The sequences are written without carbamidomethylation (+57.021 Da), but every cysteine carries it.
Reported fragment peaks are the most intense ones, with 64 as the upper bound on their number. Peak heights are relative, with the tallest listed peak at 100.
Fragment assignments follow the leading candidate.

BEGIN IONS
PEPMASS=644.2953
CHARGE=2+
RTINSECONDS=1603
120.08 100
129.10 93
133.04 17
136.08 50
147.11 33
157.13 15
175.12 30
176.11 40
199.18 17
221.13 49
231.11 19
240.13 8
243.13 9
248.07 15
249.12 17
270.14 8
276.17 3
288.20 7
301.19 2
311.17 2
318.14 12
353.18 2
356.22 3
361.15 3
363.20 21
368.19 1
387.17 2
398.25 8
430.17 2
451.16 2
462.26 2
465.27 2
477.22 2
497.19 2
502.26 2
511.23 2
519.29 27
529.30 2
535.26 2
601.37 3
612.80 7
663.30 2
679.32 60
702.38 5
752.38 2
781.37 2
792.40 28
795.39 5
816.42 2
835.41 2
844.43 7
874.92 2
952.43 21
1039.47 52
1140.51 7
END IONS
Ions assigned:
175.12 y(1) +R
276.17 y(2) +T
363.20 y(3) +S
462.26 y(4) +V
519.29 y(5) +G
679.32 y(6) +C
792.40 y(7) +L
952.43 y(8) +C
1039.47 y(9) +S
1140.51 y(10) +T
249.12 b(2) +FT
502.26 y(5)-17
511.23 y(9)-18^2+
231.11 b(2)-18
318.14 b(3)-18
221.13 a(2)
248.07 internal-SC
361.15 internal-SCL
120.08 immonium F
133.04 immonium C(cam)
Proposed peptides: {"FTSCLCGVSTR": "99%"}
Mods: only the fixed ones | Formula: C52H86N16O18S2 | Calculated monoisotopic mass: 1286.5747 Da | Precursor error: +1.0 ppm | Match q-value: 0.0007

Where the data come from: The material is from Capra hircus. Genome-centric metaproteomics of rumen fluid from lactating cattle and goats fed a control diet or a diet supplemented with corn oil and wheat starch, to describe the metabolic niches of rumen protozoa (ciliates) relative to bacteria and their link to methane emission. This dataset holds goat rumen fluid metaproteomes. Recorded for this sample: material: rumen fluid. Protease for the digest: trypsin. Mass spectrometer used: Q Exactive HF.